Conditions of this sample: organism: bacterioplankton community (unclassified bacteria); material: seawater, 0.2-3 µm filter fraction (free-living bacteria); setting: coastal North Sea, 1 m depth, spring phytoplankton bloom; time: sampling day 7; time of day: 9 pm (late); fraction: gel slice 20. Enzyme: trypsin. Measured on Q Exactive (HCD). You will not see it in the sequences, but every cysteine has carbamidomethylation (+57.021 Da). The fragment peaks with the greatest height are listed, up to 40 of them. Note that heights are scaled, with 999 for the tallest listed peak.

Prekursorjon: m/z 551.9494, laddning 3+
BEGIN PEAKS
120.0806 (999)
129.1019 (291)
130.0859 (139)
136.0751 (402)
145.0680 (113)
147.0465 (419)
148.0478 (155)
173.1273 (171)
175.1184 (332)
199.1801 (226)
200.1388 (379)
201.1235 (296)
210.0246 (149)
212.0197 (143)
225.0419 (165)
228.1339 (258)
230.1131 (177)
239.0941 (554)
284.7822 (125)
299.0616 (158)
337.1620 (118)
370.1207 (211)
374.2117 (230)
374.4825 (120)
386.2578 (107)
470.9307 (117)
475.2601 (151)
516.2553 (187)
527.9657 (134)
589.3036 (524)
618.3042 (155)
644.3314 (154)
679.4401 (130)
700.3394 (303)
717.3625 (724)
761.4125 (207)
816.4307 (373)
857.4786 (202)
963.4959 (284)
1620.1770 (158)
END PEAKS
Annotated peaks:
- 175.1184: y1
- 374.2117: y3
- 475.2601: y4
- 589.3036: y5
- 717.3625: y6
- 816.4307: y7
- 963.4959: y8
- 228.1339: b2
- 700.3394: y6-NH3
- 200.1388: a2
- 230.1131: TQ internal
- 120.0806: F immonium
- 136.0751: Y immonium
First choice: NLYTQAFVQNTQAR
Probability: 99%
Modified residues: none
Chemical formula: C72H112N22O23
Calculated mass: 1652.8271 Da
Share of listed intensity explained: 50%
Bonds covered: 8 of 13
Precursor neutral mass: 1652.826 Da
Order not fixed by the main ion series: N1-L2, Y3-A6, Q12-A13